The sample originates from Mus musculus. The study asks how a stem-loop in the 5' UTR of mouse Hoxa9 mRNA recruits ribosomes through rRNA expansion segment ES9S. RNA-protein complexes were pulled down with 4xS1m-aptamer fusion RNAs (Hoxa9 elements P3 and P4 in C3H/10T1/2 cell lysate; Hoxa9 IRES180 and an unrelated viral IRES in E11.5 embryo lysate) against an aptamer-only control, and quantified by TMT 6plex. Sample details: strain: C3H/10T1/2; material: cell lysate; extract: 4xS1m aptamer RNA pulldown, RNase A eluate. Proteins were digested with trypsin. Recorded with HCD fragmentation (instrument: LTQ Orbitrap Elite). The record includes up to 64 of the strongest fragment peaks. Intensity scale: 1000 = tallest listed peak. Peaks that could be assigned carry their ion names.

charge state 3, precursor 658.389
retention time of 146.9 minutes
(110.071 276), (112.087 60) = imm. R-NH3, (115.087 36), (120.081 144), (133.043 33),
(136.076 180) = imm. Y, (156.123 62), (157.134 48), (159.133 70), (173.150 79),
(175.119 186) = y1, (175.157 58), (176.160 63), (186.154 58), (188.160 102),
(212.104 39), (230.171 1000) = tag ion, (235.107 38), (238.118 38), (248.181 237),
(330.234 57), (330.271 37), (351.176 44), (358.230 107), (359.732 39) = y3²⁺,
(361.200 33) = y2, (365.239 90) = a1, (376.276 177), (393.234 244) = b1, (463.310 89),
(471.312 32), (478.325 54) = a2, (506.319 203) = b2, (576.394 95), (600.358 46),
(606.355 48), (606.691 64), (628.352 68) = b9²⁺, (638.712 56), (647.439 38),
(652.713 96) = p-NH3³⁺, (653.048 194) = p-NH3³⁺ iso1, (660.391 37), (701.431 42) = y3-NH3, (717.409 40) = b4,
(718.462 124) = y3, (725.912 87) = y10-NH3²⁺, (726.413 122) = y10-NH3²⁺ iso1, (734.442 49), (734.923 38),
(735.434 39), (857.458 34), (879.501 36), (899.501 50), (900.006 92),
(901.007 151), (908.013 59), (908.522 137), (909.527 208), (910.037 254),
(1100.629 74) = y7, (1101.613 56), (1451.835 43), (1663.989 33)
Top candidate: (tmt)-YIPNRGPLDK(tmt)WR
Match probability: 99%
Not ruled out: n/a
Residues whose order the peaks leave open: P3-N4, G6-D9